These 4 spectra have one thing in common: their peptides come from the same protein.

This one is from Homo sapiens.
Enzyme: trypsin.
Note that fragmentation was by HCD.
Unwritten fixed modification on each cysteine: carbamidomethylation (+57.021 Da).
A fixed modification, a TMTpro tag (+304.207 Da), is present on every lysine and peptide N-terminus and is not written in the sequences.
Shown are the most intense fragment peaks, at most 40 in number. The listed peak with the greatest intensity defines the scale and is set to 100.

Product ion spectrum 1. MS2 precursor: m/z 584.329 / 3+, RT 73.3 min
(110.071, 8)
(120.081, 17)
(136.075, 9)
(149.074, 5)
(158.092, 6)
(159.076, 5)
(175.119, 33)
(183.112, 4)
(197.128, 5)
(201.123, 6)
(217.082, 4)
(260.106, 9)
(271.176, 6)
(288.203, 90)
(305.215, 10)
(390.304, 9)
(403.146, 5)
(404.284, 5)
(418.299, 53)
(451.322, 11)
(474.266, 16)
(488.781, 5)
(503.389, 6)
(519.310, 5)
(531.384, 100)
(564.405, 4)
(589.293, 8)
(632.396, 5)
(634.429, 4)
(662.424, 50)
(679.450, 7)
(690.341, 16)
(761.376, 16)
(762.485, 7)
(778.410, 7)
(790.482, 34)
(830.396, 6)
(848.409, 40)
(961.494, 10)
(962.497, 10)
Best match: LIMQISATDADIR
Posterior probability: 99%
Fragment assignments: [(158.092, "y1-NH3"), (159.076, "internal SA"), (175.119, "y1"), (183.112, "internal IS-H2O"), (201.123, "internal IS"), (217.082, "internal TD"), (260.106, "internal MQ"), (271.176, "y2-NH3"), (288.203, "y2"), (305.215, "tag ion"), (390.304, "a1"), (403.146, "internal TDAD"), (418.299, "b1"), (474.266, "y4"), (503.389, "a2"), (531.384, "b2"), (589.293, "y5"), (634.429, "a3"), (662.424, "b3"), (690.341, "y6"), (761.376, "y7"), (762.485, "a4"), (790.482, "b4"), (830.396, "y8-H2O"), (848.409, "y8"), (961.494, "y9"), (962.497, "y9 isotope")]

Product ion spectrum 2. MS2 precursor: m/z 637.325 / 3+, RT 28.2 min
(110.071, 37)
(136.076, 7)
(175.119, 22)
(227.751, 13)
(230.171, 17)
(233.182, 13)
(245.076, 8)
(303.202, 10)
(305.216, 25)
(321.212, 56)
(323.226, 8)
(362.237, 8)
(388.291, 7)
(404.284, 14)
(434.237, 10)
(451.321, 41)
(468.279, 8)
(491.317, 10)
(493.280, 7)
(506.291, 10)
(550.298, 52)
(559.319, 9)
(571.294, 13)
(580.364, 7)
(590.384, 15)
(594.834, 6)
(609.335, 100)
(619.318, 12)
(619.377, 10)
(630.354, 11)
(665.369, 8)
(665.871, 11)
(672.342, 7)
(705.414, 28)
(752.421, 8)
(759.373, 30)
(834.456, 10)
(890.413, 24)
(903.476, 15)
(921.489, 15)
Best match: VSVDESVMSTHSTAR
Posterior probability: 99%
Fragment assignments: [(110.071, "H immonium"), (175.119, "y1"), (305.216, "tag ion"), (404.284, "b1"), (434.237, "y4"), (491.317, "b2"), (571.294, "y5"), (590.384, "b3"), (672.342, "y6"), (705.414, "b4"), (759.373, "y7"), (834.456, "b5"), (890.413, "y8"), (903.476, "b6-H2O"), (921.489, "b6")]

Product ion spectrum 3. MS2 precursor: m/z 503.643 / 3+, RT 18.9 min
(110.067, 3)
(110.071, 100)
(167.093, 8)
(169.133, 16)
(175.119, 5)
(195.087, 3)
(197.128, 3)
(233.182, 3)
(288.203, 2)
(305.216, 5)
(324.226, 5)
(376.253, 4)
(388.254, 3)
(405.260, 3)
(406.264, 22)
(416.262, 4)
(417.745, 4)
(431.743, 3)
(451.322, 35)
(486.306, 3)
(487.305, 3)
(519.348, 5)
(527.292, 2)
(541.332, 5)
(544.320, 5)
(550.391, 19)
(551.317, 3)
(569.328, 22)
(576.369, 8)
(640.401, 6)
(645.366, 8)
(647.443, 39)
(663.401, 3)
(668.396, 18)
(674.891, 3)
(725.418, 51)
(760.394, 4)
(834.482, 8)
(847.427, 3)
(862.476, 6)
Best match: TYVGHPVK
Posterior probability: 99%
Fragment assignments: [(110.071, "H immonium"), (167.093, "internal GH-CO"), (169.133, "internal PV-CO"), (195.087, "internal GH"), (197.128, "internal PV"), (305.216, "tag ion"), (324.226, "y3²⁺"), (406.264, "b1"), (431.743, "b5²⁺"), (451.322, "y1"), (541.332, "a2"), (550.391, "y2"), (551.317, "b2-H2O"), (569.328, "b2"), (640.401, "a3"), (647.443, "y3"), (668.396, "b3"), (725.418, "b4"), (834.482, "a5"), (862.476, "b5")]

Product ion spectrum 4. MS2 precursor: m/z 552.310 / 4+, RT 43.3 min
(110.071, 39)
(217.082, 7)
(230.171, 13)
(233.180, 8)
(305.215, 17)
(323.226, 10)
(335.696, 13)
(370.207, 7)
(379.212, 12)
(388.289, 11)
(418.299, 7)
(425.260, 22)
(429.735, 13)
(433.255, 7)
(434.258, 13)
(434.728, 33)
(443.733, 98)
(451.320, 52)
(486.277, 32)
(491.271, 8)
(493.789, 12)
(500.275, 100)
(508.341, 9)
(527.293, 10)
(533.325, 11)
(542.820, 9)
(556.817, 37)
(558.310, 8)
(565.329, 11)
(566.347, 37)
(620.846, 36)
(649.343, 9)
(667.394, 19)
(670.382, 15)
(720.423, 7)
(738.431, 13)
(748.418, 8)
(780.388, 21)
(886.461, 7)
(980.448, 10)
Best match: EVHSEIIQVEATDK
Posterior probability: 99%
Fragment assignments: [(110.071, "H immonium"), (217.082, "internal SE"), (305.215, "tag ion"), (335.696, "b3²⁺"), (370.207, "b4-H2O²⁺"), (379.212, "b4²⁺"), (434.258, "b1"), (434.728, "b5-H2O²⁺"), (443.733, "b5²⁺"), (451.320, "y1"), (491.271, "b6-H2O²⁺"), (500.275, "b6²⁺"), (533.325, "b2"), (556.817, "b7²⁺"), (566.347, "y2"), (620.846, "b8²⁺"), (667.394, "y3"), (670.382, "b3"), (720.423, "y4-H2O"), (738.431, "y4"), (886.461, "b5")]

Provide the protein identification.
Protocadherin Fat 1 (FAT1, Q14517).